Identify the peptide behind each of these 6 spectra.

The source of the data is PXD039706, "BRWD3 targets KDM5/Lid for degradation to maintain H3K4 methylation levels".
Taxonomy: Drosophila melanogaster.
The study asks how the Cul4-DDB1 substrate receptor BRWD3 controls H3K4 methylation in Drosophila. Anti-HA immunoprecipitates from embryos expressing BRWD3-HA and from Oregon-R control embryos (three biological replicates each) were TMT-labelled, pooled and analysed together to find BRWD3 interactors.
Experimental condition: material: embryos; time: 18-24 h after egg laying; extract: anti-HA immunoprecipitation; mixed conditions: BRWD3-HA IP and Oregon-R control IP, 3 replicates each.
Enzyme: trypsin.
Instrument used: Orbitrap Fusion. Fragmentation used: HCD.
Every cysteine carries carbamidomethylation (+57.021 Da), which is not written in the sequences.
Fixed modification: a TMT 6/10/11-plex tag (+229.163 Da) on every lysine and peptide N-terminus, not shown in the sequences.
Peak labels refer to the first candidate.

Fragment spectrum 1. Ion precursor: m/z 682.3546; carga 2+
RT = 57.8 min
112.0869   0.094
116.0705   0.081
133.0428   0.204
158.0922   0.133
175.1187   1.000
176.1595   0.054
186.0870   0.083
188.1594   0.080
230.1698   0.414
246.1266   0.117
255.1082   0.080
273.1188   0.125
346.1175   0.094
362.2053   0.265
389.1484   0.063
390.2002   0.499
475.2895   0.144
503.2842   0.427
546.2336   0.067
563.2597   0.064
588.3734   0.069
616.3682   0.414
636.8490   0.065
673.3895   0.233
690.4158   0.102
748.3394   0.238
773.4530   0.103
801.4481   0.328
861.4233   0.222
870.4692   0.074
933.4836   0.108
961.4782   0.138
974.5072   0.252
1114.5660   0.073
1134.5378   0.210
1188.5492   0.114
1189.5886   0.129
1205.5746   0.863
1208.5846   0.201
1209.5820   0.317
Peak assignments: 112.0869: imm. R-NH3, 133.0428: imm. C(cam), 158.0922: y(1)-NH3, 175.1187: y(1), 186.0870: GQ internal, 230.1698: intact tag, 273.1188: y(2)-NH3, 346.1175: GQC internal, 362.2053: a(1), 389.1484: CLD internal, 390.2002: b(1), 475.2895: a(2), 503.2842: b(2), 546.2336: y(4)-NH3, 563.2597: y(4), 588.3734: a(3), 616.3682: b(3), 673.3895: b(4), 748.3394: y(6), 773.4530: a(5), 801.4481: b(5), 861.4233: y(7), 933.4836: a(6), 961.4782: b(6), 974.5072: y(8), 1189.5886: b(8)
Possible sequences:
  CLLGQCLDR [0.99]
Share of listed intensity explained: 71%
Bond coverage: 7 of 8
Order not shown by the fragments: L7-D8

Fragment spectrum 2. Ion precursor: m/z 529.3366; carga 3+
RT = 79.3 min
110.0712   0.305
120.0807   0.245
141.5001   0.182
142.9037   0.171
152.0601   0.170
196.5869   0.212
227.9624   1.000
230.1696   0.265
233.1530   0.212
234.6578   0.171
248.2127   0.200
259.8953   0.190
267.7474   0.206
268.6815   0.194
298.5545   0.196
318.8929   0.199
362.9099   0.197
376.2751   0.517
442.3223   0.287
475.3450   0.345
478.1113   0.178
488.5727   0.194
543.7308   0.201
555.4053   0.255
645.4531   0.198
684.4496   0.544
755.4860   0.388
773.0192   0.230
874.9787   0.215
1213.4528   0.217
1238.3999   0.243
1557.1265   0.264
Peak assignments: 230.1696: intact tag, 376.2751: y(1), 442.3223: b(2), 475.3450: y(2), 555.4053: b(3), 645.4531: y(4), 684.4496: b(4), 755.4860: b(5)
Possible sequences:
  VLLEAGEGLVK [0.99]
Share of listed intensity explained: 33%
Bond coverage: 7 of 10
Order not shown by the fragments: V1-L2, G6-E7, G8-L9

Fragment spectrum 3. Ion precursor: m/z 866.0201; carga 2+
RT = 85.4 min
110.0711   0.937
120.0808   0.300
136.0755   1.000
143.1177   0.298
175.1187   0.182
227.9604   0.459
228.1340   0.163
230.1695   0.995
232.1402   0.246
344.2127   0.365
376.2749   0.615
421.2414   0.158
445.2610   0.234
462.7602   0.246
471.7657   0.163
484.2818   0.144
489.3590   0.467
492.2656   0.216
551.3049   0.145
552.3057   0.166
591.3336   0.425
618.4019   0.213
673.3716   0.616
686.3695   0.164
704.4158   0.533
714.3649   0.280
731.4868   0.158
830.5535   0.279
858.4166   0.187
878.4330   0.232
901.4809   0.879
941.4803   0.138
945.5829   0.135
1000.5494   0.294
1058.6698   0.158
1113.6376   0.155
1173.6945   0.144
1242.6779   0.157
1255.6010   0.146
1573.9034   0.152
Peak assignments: 230.1695: intact tag, 344.2127: b(1), 376.2749: y(1), 445.2610: b(2), 489.3590: y(2), 618.4019: y(3), 673.3716: b(4), 731.4868: y(4), 830.5535: y(5), 901.4809: b(6), 945.5829: y(6), 1000.5494: b(7), 1058.6698: y(7), 1113.6376: b(8), 1173.6945: y(8), 1242.6779: b(9)
Possible sequences:
  NTLDLDVLEIK [0.99]
Share of listed intensity explained: 45%
Bond coverage: 10 of 10
Order not shown by the fragments: none

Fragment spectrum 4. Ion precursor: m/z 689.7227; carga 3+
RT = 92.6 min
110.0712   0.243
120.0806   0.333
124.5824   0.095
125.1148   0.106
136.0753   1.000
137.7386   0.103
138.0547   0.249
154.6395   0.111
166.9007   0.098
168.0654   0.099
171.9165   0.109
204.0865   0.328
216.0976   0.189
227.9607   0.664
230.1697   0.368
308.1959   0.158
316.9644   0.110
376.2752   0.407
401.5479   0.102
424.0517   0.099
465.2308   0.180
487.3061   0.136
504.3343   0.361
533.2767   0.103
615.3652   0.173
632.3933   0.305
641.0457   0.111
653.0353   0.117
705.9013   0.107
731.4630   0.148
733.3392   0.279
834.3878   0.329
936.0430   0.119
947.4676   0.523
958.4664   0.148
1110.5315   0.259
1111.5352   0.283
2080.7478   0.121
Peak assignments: 136.0753: imm. Y, 230.1697: intact tag, 376.2752: y(1), 487.3061: y(2)-NH3, 504.3343: y(2), 615.3652: y(3)-NH3, 632.3933: y(3), 731.4630: y(4), 733.3392: b(4), 834.3878: b(5), 947.4676: b(6), 1110.5315: b(7), 1111.5352: b(7) 13C
Possible sequences:
  CLDDTLYLLVQQK [0.99]
Share of listed intensity explained: 52%
Bond coverage: 8 of 12
From protein: Large ribosomal subunit protein mL46 (mRpL46, Q9W086)
Order not shown by the fragments: C1-D4

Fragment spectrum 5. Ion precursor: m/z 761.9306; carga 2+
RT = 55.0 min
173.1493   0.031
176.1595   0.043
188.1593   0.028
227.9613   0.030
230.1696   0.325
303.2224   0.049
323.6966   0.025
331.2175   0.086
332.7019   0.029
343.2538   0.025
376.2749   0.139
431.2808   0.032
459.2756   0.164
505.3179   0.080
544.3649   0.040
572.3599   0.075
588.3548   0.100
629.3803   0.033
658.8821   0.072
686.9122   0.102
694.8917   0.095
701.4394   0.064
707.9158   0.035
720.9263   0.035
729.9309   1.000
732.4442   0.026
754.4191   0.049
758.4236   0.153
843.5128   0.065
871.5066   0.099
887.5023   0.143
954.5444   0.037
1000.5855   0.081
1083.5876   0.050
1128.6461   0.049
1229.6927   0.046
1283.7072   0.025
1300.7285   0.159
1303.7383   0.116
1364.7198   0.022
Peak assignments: 230.1696: intact tag, 303.2224: a(1), 331.2175: b(1), 376.2749: y(1), 431.2808: a(2), 459.2756: b(2), 505.3179: y(2), 544.3649: a(3), 572.3599: b(3), 588.3548: y(3)-CH4SO, 629.3803: b(4), 701.4394: y(4)-CH4SO, 729.9309: precursor-CH4SO++, 758.4236: b(5), 843.5128: a(6), 871.5066: b(6), 887.5023: y(6)-CH4SO, 954.5444: b(7)-CH4SO, 1000.5855: y(7)-CH4SO, 1083.5876: b(8)-CH4SO, 1128.6461: y(8)-CH4SO
Possible sequences:
  TQLGELM(+15.99)EK [0.99]
Share of listed intensity explained: 74%
Bond coverage: 8 of 8
From protein: Myosin heavy chain 95F (jar, Q01989)
Order not shown by the fragments: none

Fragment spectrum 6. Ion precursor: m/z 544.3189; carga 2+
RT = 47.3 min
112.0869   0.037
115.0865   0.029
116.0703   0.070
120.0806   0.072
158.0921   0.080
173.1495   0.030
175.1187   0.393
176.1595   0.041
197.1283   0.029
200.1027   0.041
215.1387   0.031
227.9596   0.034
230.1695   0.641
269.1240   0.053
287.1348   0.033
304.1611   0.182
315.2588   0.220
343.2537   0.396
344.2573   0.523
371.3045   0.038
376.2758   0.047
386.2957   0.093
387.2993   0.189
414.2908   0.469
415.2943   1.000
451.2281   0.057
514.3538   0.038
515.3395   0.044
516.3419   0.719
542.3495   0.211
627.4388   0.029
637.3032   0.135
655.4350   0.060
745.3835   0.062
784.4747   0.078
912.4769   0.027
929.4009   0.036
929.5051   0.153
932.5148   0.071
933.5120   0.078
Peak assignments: 112.0869: imm. R-NH3, 158.0921: y(1)-NH3, 175.1187: y(1), 230.1695: intact tag, 287.1348: y(2)-NH3, 304.1611: y(2), 315.2588: a(1), 343.2537: b(1), 386.2957: a(2), 414.2908: b(2), 514.3538: a(3), 542.3495: b(3), 627.4388: a(4), 655.4350: b(4), 745.3835: y(6), 784.4747: b(5)
Possible sequences:
  LAQIEER [0.99]
Share of listed intensity explained: 46%
Bond coverage: 6 of 6
From protein: Activator 1 subunit 5 (RfC3, Q9VKW3)
Order not shown by the fragments: none